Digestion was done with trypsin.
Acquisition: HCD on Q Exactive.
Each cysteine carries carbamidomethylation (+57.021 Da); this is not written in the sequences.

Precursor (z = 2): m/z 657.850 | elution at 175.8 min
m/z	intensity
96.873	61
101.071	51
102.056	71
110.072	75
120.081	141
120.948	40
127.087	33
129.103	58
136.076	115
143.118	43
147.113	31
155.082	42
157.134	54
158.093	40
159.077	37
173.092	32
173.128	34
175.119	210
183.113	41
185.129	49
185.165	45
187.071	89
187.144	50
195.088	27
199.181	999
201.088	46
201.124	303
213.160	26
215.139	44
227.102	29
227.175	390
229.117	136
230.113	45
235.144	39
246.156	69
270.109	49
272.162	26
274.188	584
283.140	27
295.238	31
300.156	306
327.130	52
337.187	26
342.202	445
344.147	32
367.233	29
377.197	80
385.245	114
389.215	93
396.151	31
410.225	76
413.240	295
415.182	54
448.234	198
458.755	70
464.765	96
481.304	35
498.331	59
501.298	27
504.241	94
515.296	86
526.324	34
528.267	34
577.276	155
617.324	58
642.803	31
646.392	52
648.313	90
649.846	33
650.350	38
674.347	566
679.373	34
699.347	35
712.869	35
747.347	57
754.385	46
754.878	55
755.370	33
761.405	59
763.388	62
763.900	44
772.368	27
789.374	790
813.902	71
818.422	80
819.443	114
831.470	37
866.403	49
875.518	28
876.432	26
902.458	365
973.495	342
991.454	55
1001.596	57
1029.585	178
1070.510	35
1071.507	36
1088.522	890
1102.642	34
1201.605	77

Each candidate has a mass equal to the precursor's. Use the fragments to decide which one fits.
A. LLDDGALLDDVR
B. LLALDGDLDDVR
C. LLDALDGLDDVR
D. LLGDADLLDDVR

Choice C (LLDALDGLDDVR). Ion types: b and y; matched: 10 for A, 10 for B, 15 for C and 8 for D.

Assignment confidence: near certain
Annotated peaks: [(157.134, "internal AL-CO"), (158.093, "y1-NH3"), (159.077, "internal DA-CO"), (175.119, "y1"), (185.129, "internal AL"), (187.071, "internal DA"), (199.181, "a2"), (201.124, "internal LD-CO"), (227.175, "b2"), (229.117, "internal LD"), (274.188, "y2"), (300.156, "internal LDA"), (342.202, "b3"), (344.147, "internal LDD"), (385.245, "a4"), (389.215, "y3"), (413.240, "b4"), (415.182, "internal DALD"), (498.331, "a5"), (504.241, "y4"), (526.324, "b5"), (617.324, "y5"), (674.347, "y6"), (789.374, "y7"), (902.458, "y8"), (973.495, "y9"), (1070.510, "y10-H2O"), (1071.507, "y10-H2O isotope"), (1088.522, "y10"), (1201.605, "y11")]